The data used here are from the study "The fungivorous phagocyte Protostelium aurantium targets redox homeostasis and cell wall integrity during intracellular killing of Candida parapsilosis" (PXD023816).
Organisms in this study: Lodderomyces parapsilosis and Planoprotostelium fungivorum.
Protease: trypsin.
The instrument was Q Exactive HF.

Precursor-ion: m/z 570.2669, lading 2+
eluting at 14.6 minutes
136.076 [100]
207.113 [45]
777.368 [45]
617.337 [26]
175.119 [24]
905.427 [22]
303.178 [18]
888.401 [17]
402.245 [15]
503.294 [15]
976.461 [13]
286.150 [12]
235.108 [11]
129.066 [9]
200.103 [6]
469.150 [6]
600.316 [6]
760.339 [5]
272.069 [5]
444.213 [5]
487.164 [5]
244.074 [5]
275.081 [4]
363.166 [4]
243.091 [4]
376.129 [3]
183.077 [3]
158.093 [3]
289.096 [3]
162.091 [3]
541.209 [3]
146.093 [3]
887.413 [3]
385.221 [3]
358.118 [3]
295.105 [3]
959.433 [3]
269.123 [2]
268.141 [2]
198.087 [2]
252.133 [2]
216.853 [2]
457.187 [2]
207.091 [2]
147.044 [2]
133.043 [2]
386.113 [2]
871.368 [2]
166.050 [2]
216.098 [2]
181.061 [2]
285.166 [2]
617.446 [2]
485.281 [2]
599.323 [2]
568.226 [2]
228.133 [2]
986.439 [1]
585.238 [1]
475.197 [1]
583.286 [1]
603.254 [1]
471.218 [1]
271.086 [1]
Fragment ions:
y1	175.119
y2	303.178
y3	402.245
y4	503.294
y5	617.337
y6	777.368
y7	905.427
y8	976.461
b2	235.108
b3	363.166
y1-NH3	158.093
y2-H2O	285.166
y2-NH3	286.150
y3-NH3	385.221
y4-H2O	485.281
y5-H2O	599.323
y5-NH3	600.316
y6-NH3	760.339
y7-H2O	887.413
y7-NH3	888.401
y7-H2O^2+	444.213
y8-NH3	959.433
a2	207.113
int. NT-H2O	198.087
int. AQ	200.103
int. NT	216.098
int. VQ	228.133
int. C(cam)N	275.081
int. QC(cam)	289.096
int. C(cam)NT-H2O	358.118
int. C(cam)NT	376.129
int. C(cam)NTV	475.197
imm(C(cam))	133.043
imm(Y)	136.076
Best hit: YAQC(cam)NTVQR (prob. 0.99)
PTMs: carbamidomethylation on C4
Explained intensity: 84%
Measured neutral mass: 1138.519 Da
Stretches of unproven order: none